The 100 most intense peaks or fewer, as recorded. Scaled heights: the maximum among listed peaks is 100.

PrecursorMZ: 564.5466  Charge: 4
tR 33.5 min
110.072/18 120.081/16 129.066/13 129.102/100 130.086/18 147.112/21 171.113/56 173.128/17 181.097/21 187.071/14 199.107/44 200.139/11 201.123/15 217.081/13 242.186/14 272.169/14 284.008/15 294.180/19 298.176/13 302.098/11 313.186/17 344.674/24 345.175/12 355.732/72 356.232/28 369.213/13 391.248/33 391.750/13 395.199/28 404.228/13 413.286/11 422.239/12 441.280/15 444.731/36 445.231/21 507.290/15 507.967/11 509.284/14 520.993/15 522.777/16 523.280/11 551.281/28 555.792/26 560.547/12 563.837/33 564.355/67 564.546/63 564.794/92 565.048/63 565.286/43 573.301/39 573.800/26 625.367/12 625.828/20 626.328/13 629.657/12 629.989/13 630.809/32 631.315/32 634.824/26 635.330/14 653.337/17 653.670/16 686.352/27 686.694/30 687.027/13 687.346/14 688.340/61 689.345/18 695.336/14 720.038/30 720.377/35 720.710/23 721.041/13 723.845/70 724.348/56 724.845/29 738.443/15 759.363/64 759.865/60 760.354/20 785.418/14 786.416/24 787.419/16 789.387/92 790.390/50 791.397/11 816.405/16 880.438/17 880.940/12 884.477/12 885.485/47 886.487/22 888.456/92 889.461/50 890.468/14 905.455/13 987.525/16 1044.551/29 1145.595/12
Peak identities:
* 147.11 = y1
* 294.18 = y2
* 422.24 = y3
* 551.28 = y4
* 688.34 = y5
* 344.67 = y5++
* 789.39 = y6
* 395.20 = y6++
* 888.46 = y7
* 444.73 = y7++
* 987.53 = y8
* 1044.55 = y9
* 522.78 = y9++
* 1145.60 = y10
* 573.30 = y10++
* 630.81 = y11++
* 695.34 = y12++
* 723.85 = y13++
* 759.36 = y14++
* 629.66 = y18+++
* 653.34 = y19+++
* 686.35 = y20+++
* 720.04 = y21+++
* 199.11 = b2
* 298.18 = b3
* 369.21 = b4
* 625.37 = b7
* 313.19 = b7++
* 738.44 = b8
* 555.79 = b12++
* 634.82 = b14++
* 129.10 = y1-H2O
* 130.09 = y1-NH3
* 404.23 = y3-H2O
* 181.10 = b2-H2O
* 171.11 = a2
* 564.55 = precursor++++
* 129.07 = int(GA)
* 173.13 = int(TV-CO)
* 187.07 = int(GE)
* 200.14 = int(AK)
* 201.12 = int(TV)
* 217.08 = int(DT)
* 302.10 = int(GED)
* 110.07 = imm. H
* 120.08 = imm. F
* 345.18 = y5++ isotope
* 445.23 = y7++ isotope
* 523.28 = y9++ isotope
* 564.79 = precursor++++ isotope
* 565.05 = precursor++++ 2nd isotope
* 573.80 = y10++ isotope
* 629.99 = y18+++ isotope
* 631.32 = y11++ isotope
* 635.33 = b14++ isotope
* 653.67 = y19+++ isotope
* 689.35 = y5 isotope
* 720.38 = y21+++ isotope
* 720.71 = y21+++ 2nd isotope
* 721.04 = y21+++ 3rd isotope
* 724.35 = y13++ isotope
* 724.85 = y13++ 2nd isotope
* 759.87 = y14++ isotope
* 790.39 = y6 isotope
* 791.40 = y6 2nd isotope
* 889.46 = y7 isotope
* 890.47 = y7 2nd isotope
Potential peptides:
1. PTVAKGALAGEDTGVVTHEQFK [0.99]
Calculated mass: 2254.1594 Da; Intensity explained: 74%; Protein match: Serine/threonine-protein kinase PAK 6 (PAK6, Q9NQU5); Residues: 370-391; Species: Homo sapiens; Measured neutral mass: 2254.157 Da; Order not fixed by the main ion series: K5-A7

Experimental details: Sample from Homo sapiens. Method used for fragmentation: HCD.